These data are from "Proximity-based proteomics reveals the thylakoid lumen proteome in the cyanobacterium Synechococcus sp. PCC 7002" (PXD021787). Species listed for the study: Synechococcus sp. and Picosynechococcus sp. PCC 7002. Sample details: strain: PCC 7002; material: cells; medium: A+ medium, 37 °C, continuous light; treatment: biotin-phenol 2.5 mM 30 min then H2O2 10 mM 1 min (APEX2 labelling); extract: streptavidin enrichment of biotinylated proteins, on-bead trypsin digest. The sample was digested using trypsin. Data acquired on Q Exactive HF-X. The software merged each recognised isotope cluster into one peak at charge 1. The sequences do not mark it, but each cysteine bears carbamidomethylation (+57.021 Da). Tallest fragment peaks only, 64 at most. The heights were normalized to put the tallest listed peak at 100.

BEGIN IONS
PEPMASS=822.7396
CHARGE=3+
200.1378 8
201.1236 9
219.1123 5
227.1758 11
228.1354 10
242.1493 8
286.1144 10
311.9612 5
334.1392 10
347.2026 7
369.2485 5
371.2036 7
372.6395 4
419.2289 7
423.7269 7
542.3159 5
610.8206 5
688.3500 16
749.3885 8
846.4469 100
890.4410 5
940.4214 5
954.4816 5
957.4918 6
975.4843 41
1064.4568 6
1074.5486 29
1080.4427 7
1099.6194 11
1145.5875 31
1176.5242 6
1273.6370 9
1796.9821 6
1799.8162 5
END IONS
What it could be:
#1 GNNIQFGDYALQAVEPSW(ox)ITAR, probability 35%
Annotated peaks: internal NI-CO = 200.1378, internal NI = 228.1354, internal IQ = 242.1493, b3 = 286.1144, y3 = 347.2026, y7 2+ = 423.7269, y6 = 749.3885, y7 = 846.4469, y8-H2O = 957.4918, y8 = 975.4843, y9 = 1074.5486, y10 = 1145.5875, b11-NH3 = 1176.5242, y11 = 1273.6370